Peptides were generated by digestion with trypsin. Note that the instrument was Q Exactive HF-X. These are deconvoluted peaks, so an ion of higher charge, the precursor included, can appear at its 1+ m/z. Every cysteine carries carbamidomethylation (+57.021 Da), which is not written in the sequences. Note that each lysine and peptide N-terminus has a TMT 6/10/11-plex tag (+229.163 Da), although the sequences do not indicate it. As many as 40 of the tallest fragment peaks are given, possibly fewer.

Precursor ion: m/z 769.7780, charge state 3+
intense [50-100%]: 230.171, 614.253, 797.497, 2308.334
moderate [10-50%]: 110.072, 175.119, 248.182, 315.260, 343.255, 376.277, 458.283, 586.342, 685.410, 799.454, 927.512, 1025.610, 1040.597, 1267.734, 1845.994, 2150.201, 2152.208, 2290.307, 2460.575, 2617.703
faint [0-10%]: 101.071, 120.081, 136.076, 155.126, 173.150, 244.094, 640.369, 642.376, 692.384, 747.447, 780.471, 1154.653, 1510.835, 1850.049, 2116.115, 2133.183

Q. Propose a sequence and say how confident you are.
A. IDQVNQLLELDHQKR
Certainty: secure

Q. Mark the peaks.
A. 175.119 -> y1, 797.497 -> y4, 1025.610 -> y6, 1154.653 -> y7, 1267.734 -> y8, 1850.049 -> y13, 343.255 -> b1, 458.283 -> b2, 586.342 -> b3, 685.410 -> b4, 799.454 -> b5, 927.512 -> b6, 1040.597 -> b7, 1510.835 -> b11, 780.471 -> y4-NH3, 315.260 -> a1, 244.094 -> DQ internal, 101.071 -> immonium Q, 110.072 -> immonium H, 230.171 -> tag ion

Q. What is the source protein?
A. COP9 signalosome complex subunit 2 (COPS2, P61201), residues 402 to 416.